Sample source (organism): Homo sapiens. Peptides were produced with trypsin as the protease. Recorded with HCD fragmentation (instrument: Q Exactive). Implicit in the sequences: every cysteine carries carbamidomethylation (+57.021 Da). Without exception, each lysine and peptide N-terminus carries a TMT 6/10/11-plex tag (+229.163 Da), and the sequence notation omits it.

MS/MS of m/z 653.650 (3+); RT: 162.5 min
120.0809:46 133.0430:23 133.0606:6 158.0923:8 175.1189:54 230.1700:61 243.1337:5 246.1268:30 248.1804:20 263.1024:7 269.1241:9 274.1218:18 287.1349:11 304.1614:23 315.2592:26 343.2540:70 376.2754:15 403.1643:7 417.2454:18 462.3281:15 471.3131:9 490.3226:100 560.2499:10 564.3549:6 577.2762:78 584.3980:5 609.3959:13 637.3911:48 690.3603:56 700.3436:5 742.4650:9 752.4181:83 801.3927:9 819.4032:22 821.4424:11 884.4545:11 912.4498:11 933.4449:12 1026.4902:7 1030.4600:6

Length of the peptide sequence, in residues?
Residues: 13.

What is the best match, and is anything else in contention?
LFFDCNNEICIER
Chance of being right: 0.99

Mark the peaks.
ion	m/z
immonium F	120.0809
immonium C(cam)	133.0430
y1-NH3	158.0923
y1	175.1189
tag ion	230.1700
EI internal	243.1337
IC-CO internal	246.1268
FD internal	263.1024
IC internal	274.1218
y2-NH3	287.1349
y2	304.1614
a1	315.2592
b1	343.2540
EIC internal	403.1643
y3	417.2454
a2	462.3281
b2	490.3226
y4-NH3	560.2499
y4	577.2762
a3	609.3959
b3	637.3911
y5	690.3603
b4	752.4181
y6-H2O	801.3927
y6	819.4032
a5	884.4545
b5	912.4498
y7	933.4449
b6	1026.4902
y8-NH3	1030.4600